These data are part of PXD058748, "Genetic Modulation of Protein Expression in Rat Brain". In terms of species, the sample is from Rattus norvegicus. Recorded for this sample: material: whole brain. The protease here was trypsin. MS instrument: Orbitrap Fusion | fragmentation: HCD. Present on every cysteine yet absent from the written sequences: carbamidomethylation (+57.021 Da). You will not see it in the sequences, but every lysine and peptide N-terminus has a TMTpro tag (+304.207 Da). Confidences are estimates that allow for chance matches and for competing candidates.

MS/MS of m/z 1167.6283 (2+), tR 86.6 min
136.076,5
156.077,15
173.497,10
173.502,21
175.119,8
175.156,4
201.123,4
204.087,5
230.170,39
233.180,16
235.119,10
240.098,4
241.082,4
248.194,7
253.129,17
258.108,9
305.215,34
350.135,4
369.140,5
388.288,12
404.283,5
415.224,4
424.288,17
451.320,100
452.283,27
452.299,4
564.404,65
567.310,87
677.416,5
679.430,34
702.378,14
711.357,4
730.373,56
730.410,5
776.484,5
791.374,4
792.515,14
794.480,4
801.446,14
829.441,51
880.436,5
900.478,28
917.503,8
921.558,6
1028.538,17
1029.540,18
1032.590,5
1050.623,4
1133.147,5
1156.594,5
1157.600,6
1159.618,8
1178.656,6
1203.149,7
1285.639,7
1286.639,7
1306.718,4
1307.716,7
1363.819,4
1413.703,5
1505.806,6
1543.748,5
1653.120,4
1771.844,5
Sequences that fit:
* FDYVAQQEQELDIK | 99%
Modifications: only the fixed ones; Formula: C93[13C]14H166N20[15N]4O33; Calculated monoisotopic mass: 2333.2400 Da; Matched intensity: 70%; Cleavages seen: 13 of 13; Taxon: Rattus norvegicus; Observed mass: 2333.242 Da; Order taken from the database: none
What each peak is:
136.08,imm(Y)
240.10,int. QE-H2O
258.11,int. QE
305.22,cleaved tag
424.29,a1
451.32,y1
452.28,b1
564.40,y2
567.31,b2
679.43,y3
702.38,a3
730.37,b3
792.52,y4
801.45,a4
829.44,b4
900.48,b5
921.56,y5
1028.54,b6
1029.54,b6 isotope
1032.59,y6-NH3
1156.59,b7
1157.60,b7 isotope
1178.66,y7
1285.64,b8
1286.64,b8 isotope
1306.72,y8
1413.70,b9
1505.81,y10